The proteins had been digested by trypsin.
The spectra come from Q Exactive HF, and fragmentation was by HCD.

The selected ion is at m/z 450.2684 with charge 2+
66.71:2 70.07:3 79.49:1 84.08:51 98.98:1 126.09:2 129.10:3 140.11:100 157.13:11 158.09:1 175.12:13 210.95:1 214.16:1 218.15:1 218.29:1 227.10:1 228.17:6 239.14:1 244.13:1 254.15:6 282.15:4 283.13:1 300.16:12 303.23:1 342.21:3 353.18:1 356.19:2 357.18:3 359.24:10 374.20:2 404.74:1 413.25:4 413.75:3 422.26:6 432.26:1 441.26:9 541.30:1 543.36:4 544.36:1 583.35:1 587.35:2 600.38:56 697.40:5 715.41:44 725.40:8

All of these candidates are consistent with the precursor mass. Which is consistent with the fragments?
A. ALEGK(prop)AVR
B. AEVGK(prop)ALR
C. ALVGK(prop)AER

Best fit: B

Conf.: fairly confident
Fragment ions: y1-NH3 (158.09), y1 (175.12), b3-H2O (282.15), b3 (300.16), y3-NH3 (342.21), b4 (357.18), y3 (359.24), parent-H2O^2+ (441.26), b5 (541.30), y4 (543.36), y5-NH3 (583.35), y5 (600.38)